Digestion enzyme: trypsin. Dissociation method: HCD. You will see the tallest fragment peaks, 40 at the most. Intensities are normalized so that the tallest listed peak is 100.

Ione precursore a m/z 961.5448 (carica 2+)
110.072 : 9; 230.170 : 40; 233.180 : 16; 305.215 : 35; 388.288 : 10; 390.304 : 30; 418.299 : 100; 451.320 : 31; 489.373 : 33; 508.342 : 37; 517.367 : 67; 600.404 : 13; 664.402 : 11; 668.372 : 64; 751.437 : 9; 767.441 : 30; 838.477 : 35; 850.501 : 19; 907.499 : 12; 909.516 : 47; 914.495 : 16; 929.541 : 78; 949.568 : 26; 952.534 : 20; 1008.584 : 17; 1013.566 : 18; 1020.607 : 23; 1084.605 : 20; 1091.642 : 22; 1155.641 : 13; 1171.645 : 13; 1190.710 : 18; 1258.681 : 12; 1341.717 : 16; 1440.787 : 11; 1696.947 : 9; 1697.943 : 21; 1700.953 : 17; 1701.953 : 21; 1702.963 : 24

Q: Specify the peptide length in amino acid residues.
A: Its length is 12 residues.

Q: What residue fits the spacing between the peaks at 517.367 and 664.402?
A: The residue mass of methionine (M) with oxidation is 147.035, which matches the gap of 147.035.

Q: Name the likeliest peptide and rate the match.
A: (+304.21)-LVM(+15.99)SYVAAVC(+57.02)GK(+304.21), 99%

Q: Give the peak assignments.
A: 305.215: whole tag | 390.304: a1 | 418.299: b1 | 451.320: y1 | 489.373: a2 | 508.342: y2 | 517.367: b2 | 600.404: b3-CH4SO | 664.402: b3 | 668.372: y3 | 751.437: b4 | 767.441: y4 | 838.477: y5 | 850.501: b5-CH4SO | 909.516: y6 | 914.495: b5 | 929.541: parent-CH4SO^2 | 949.568: b6-CH4SO | 952.534: parent-H2O^2 | 1008.584: y7 | 1013.566: b6 | 1020.607: b7-CH4SO | 1084.605: b7 | 1091.642: b8-CH4SO | 1155.641: b8 | 1171.645: y8 | 1190.710: b9-CH4SO | 1258.681: y9 | 1341.717: y10-CH4SO | 1440.787: y11-CH4SO

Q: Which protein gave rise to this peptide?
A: Unconventional myosin-Ia (MYO1A, Q9UBC5, Homo sapiens), residues 113 to 124 (other genes whose proteins hold it: 1).

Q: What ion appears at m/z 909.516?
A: The peak at m/z 909.516 is assigned to y6, which represents the last 6 residues (AAVCGK), charge 1+.

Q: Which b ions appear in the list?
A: b1, b2, b3, b4, b5, b6, b7 and b8.